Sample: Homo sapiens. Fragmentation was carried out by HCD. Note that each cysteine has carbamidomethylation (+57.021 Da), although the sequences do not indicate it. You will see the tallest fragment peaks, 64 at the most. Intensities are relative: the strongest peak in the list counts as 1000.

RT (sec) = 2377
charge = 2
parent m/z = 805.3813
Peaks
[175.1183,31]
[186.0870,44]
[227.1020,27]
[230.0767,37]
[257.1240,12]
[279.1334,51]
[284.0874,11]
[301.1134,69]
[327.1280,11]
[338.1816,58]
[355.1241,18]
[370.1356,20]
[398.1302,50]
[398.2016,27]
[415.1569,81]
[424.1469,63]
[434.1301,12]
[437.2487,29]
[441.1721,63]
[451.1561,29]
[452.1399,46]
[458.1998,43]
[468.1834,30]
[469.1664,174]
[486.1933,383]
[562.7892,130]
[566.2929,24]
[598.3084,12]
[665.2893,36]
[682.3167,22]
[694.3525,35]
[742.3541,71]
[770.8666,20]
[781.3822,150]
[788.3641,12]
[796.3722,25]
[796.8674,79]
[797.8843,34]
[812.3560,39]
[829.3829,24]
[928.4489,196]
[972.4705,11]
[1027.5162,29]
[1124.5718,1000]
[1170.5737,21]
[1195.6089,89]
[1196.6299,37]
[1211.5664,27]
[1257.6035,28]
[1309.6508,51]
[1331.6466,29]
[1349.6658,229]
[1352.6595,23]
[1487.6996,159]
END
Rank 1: ANDNAPVFSQEVYR
Est. probability: 0.99
Modifications: none
Formula: C70H104N20O24
Calculated monoisotopic mass: 1608.7532 Da
Precursor error: -3.2 ppm
Bond coverage: 12 of 13
Protein: Protocadherin gamma-B1 (PCDHGB1, Q9Y5G3)
Position in protein: 232-245
Protein's organism: Homo sapiens
Neutral mass: 1608.748 Da
Fragment matches:
| m/z | ion |
|---|---|
| 175.12 | y1 |
| 186.09 | b2 |
| 230.08 | int ND |
| 284.09 | b3-17 |
| 301.11 | b3 |
| 338.18 | y2 |
| 398.13 | b4-17 |
| 415.16 | b4 |
| 437.25 | y3 |
| 458.20 | a5 |
| 468.18 | b5-18 |
| 469.17 | b5-17 |
| 486.19 | b5 |
| 562.79 | y9^2 |
| 566.29 | y4 |
| 598.31 | y10^2 |
| 665.29 | b7-17 |
| 682.32 | b7 |
| 694.35 | y5 |
| 781.38 | y6 |
| 796.37 | parent-18^2 |
| 796.87 | parent-17^2 |
| 812.36 | b8-17 |
| 829.38 | b8 |
| 928.45 | y7 |
| 1027.52 | y8 |
| 1124.57 | y9 |
| 1195.61 | y10 |
| 1309.65 | y11 |